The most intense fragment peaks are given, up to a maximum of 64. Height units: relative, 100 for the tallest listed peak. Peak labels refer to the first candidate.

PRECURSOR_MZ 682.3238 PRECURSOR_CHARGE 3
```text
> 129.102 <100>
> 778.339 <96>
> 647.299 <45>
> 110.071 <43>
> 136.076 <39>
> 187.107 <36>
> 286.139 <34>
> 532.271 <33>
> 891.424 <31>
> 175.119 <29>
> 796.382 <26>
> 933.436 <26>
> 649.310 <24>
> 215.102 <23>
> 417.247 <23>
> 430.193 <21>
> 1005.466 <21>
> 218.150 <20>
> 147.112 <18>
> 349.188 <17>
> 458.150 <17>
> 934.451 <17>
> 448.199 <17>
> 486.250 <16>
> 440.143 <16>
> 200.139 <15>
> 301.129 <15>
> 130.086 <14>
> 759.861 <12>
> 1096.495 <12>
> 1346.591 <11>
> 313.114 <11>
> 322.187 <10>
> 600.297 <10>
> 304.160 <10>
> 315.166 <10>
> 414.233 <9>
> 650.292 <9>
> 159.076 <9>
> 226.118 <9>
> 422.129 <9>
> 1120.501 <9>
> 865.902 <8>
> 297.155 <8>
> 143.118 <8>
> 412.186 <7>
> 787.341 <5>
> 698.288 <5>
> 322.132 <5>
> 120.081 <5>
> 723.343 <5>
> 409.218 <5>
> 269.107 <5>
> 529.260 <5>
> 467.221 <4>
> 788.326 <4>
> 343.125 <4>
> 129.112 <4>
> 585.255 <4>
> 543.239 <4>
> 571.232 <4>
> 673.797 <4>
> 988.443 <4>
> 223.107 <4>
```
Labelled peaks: y1 +K 147.112, y2 +A 218.150, y3 +M 349.188, y4 +H 486.250, y5 +Y 649.310, y6 +F 796.382, y7 +H 933.436, y7++ 467.221, y8 +Y 1096.495, y10 +SY 1346.591, y10++ 673.797, y11++ +V 723.343, y14++ +DVA 865.902, b3 +N[+0.9840]AK 315.166, b4 +D 430.193, b5 +V 529.260, b6 +A 600.297, y1-H2O 129.102, y1-NH3 130.086, y2-H2O 200.139, b3-H2O 297.155, b4-H2O 412.186, a2 159.076, internal DVA 286.139, internal AKDV 414.233, internal YHF 448.199, internal HFYH 585.255, Imm-H 110.071, Imm-F 120.081, Imm-Y 136.076
Plausible peptides: {"N[+0.9840]AKDVAVSYYHFYHMAK": "99%"}
Monoisotopic mass: 2043.9513 Da | Intensity explained: 50% | Backbone bonds with an ion: 13 of 16 | Measured neutral mass: 2043.950 Da | Order not shown by the fragments: N1-K3, S8-Y9

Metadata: The sample was prepared from Homo sapiens. Digestion of the proteins employed trypsin. Precursor fragmentation: HCD.